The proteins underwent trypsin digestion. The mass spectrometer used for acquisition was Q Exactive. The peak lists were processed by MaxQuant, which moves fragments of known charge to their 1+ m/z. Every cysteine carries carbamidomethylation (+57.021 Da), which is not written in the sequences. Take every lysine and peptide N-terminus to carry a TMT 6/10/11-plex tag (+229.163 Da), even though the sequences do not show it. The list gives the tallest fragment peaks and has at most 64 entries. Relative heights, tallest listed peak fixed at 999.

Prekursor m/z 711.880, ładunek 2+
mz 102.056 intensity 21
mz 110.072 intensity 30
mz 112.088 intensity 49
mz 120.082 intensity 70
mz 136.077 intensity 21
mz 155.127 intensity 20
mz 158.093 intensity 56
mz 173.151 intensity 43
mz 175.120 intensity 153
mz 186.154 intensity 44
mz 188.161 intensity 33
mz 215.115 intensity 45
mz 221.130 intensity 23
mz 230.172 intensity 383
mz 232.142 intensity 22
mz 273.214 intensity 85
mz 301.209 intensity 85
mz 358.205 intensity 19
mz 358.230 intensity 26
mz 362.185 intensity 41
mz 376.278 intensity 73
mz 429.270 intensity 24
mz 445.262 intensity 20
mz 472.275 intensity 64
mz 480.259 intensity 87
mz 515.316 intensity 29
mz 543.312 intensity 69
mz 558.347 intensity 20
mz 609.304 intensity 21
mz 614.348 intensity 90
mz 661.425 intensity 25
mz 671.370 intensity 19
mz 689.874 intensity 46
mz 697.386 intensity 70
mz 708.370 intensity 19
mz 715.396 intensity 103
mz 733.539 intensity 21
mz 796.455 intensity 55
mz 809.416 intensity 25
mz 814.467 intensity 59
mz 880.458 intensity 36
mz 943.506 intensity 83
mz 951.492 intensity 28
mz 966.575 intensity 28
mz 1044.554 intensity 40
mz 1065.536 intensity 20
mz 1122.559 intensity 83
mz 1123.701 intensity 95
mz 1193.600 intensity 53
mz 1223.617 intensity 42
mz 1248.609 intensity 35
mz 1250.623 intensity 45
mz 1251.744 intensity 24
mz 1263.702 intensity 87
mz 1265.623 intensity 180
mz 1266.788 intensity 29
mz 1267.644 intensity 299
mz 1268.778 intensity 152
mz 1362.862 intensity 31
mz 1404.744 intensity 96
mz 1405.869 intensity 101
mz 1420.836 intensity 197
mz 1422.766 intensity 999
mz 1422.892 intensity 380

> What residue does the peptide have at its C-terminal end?
That is arginine (R).

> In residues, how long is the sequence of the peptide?
12 residues long.

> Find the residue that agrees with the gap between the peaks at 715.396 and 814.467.
It works out to 99.071, which fits valine (V) (residue mass 99.068).

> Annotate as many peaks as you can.
y1 +R at 175.12, y2 +G at 232.14, y4 +TF at 480.26, y5 +E at 609.30, y6 +V at 708.37, y7 +T at 809.42, y8 +A at 880.46, y9 +A at 951.49, y10 +N at 1065.54, y11 +G at 1122.56, b1 +A at 301.21, b2 +G at 358.23, b3 +N at 472.28, b4 +A at 543.31, b5 +A at 614.35, b6 +T at 715.40, b7 +V at 814.47, b8 +E at 943.51, b9 +T at 1044.55, y1-NH3 at 158.09, y2-NH3 at 215.12, y3-NH3 at 362.19, b6-H2O at 697.39, b7-H2O at 796.46, a1 at 273.21, a4 at 515.32, p at 1422.77, imm(E) at 102.06, imm(R-NH3) at 112.09, imm(F) at 120.08, cleaved tag at 230.17

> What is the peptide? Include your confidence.
AGNAATVETFGR
Confidence: firm
Not ruled out: none in contention

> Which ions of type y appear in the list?
y1, y2, y4, y5, y6, y7, y8, y9, y10 and y11.